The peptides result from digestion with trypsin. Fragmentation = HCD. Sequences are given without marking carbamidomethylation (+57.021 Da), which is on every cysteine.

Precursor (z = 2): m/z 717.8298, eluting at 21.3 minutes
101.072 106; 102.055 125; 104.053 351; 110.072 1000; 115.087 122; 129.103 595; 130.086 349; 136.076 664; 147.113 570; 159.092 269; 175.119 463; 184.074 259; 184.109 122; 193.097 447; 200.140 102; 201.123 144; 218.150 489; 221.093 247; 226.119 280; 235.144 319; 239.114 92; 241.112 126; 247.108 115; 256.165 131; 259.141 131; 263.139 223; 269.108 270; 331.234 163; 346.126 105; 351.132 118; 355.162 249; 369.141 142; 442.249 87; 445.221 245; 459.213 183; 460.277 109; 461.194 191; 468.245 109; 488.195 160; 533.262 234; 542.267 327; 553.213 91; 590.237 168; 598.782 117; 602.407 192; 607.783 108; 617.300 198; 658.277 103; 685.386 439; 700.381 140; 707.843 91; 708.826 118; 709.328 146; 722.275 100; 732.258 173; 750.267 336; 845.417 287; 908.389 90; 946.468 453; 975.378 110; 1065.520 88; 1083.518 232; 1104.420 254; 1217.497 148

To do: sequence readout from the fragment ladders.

Charge 2+ and m/z 717.8298 put the neutral mass of the precursor at 1433.645 Da.

The y series goes from the C-terminus, and its starting value is water plus a proton (19.018):
y1 147.113: +128.095 = K
y2 218.150: +71.037 = A
y3 331.234: +113.084 = L/I
y4 460.277: +129.043 = E
y6 685.386: +225.109 = a mass that would fit P + Q
y7 845.417: +160.031 = C(+57.02)
y8 946.468: +101.051 = T
y9 1083.518: +137.050 = H
From: last y ion; to: whole peptide (MH+); difference: 351.13 = an unresolved gap

b ions, from the N-terminus, starting at a proton (1.007):
b2 221.093: +220.086 = a mass that would fit G + Y
b ion 590.237: +369.144 = an unresolved gap
b ion 750.267: +160.030 = C(+57.02)
b ion 975.378: +225.111 = a mass that would fit P + Q
b ion 1104.420: +129.042 = E
b ion 1217.497: +113.077 = L/I
From the last b ion to the whole peptide (MH+, less water): 199.14 = a mass that would fit A + K

The complement of y 1083.518 lies 131.05 from b 221.093: M

What the steps support is {220.086}MHTC{225.111}ELAK; they leave the rest open. Leu and Ile weigh the same, so both are written L.

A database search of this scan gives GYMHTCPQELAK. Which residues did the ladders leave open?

- GY: calculated 220.085, observed 220.086
- PQ: calculated 225.111, observed 225.111
The peptide's calculated mass is 1433.643 Da.

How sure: firm
Assigned peaks: {"immonium Q": 101.072, "immonium E": 102.055, "immonium M": 104.053, "immonium H": 110.072, "y1-18": 129.103, "y1-17": 130.086, "immonium Y": 136.076, "y1": 147.113, "a2": 193.097, "y2-18": 200.140, "y2-17": 201.123, "y2": 218.150, "b2": 221.093, "int. PQ": 226.119, "int. HT": 239.114, "int. MH-28": 241.112, "int. MH": 269.108, "y3": 331.234, "int. PQE": 355.162, "y4": 460.277, "int. PQEL": 468.245, "b8^2": 488.195, "y9-18^2": 533.262, "y9^2": 542.267, "b5": 590.237, "y10-18^2": 598.782, "y10^2": 607.783, "y6": 685.386, "parent-18^2": 708.826, "parent-17^2": 709.328, "a6": 722.275, "b6-18": 732.258, "b6": 750.267, "y7": 845.417, "y8": 946.468, "b8": 975.378, "y9-18": 1065.520, "y9": 1083.518, "b9": 1104.420, "b10": 1217.497}